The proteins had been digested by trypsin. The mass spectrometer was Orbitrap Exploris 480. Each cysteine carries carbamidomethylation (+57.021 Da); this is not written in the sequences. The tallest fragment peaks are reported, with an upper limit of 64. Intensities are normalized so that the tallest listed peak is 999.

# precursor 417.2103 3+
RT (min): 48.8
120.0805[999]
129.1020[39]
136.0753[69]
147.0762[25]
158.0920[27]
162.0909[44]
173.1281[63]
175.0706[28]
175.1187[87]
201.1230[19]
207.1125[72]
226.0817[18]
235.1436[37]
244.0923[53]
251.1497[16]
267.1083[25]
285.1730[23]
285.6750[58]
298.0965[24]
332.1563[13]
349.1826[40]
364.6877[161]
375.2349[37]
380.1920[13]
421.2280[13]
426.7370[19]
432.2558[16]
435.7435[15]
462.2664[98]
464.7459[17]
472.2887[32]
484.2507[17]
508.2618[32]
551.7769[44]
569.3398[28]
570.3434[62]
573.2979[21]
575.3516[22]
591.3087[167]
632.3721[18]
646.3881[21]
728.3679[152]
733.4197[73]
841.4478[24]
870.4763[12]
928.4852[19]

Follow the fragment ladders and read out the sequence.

At charge 3+, a precursor m/z of 417.2103 gives a neutral mass of 1248.609 Da.

y series, C-terminal residue first, counted from water plus a proton (19.018):
y1 175.1187: +156.1009 = R
y3 349.1826: +174.0639 = possibly S + S
y4 462.2664: +113.0838 = L/I
y5 591.3087: +129.0423 = E
y6 728.3679: +137.0592 = H
y7 841.4478: +113.0799 = L/I
y8 928.4852: +87.0374 = S
From the last y ion to the whole peptide (MH+): 321.13 = residues not identified by this step

Sequence with mass gaps: (321.13 Da)SLHEL(174.0639 Da)R. Mass does not tell L from I, so L stands for either.

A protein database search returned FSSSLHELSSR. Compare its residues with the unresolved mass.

FSS accounts for the 321.13 gap (calc. 321.132).
SS accounts for the 174.0639 gap (calc. 174.064).
Peptide mass: 1248.610 Da (calculated).

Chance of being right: 99%
Peak annotations: 120.0805 F immonium | 591.3087 y5 | 364.6877 y6(2+) | 728.3679 y6 | 462.2664 y4 | 175.1187 y1 | 207.1125 a2 | 173.1281 internal SL-CO | 551.7769 y10(2+) | 349.1826 y3 | 508.2618 y9(2+) | 175.0706 internal SS | 158.0920 y1-NH3 | 147.0762 internal SS-CO | 267.1083 internal HE | 841.4478 y7 | 573.2979 y5-H2O | 201.1230 internal SL | 928.4852 y8 | 464.7459 y8(2+) | 251.1497 internal LH | 421.2280 y7(2+) | 380.1920 internal LHE | 332.1563 y3-NH3
Probably co-isolated: FACHSASLTVR, 3+, precursor 416.88. Ions: 375.2349 y3 | 575.3516 y5 | 646.3881 y6 | 733.4197 y7 | 870.4763 y8